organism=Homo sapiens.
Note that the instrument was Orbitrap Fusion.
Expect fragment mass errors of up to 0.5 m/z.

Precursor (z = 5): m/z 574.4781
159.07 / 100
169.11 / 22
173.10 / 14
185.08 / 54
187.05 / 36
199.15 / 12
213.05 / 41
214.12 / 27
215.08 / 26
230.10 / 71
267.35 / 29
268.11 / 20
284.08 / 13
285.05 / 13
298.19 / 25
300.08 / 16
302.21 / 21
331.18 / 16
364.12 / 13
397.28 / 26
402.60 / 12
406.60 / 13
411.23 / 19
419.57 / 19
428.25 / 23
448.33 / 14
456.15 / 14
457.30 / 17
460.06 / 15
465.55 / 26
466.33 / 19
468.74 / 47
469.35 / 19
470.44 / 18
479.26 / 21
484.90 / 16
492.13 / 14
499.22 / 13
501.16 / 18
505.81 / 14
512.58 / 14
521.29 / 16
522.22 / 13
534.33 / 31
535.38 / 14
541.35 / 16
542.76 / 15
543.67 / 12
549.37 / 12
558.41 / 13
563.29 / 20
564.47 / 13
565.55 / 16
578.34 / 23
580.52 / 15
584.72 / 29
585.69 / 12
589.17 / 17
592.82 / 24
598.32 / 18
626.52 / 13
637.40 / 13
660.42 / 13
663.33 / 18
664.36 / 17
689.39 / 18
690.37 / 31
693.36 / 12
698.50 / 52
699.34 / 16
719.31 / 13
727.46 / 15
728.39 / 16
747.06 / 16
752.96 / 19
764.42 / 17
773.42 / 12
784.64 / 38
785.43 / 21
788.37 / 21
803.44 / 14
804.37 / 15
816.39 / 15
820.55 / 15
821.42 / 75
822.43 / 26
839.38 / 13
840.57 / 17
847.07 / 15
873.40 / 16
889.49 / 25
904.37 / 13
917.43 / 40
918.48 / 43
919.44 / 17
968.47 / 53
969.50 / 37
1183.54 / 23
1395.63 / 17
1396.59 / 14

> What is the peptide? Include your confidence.
GSSVDAPPR[+10.0083]PC[+57.0215]HTTPDSQFGTEHVLR[+10.0083], probability 0.99

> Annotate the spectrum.
185.08 -> y1 | 199.15 -> y3++ | 298.19 -> y2 | 331.18 -> b4 | 397.28 -> y3 | 411.23 -> y7++ | 484.90 -> y8++ | 499.22 -> b6-H2O | 534.33 -> y4 | 535.38 -> y4 isotope | 663.33 -> y5 | 698.50 -> y12++ | 764.42 -> y6 | 784.64 -> y20+++ | 803.44 -> y7-H2O | 804.37 -> y7-NH3 | 821.42 -> y7 | 822.43 -> y7 isotope | 968.47 -> y8 | 969.50 -> y8 isotope | 1183.54 -> y10 | 1395.63 -> y12 | 1396.59 -> y12 isotope

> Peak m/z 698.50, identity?
m/z 698.50 is due to y12++, that is, the last 12 residues (PDSQFGTEHVLR), charge 2+.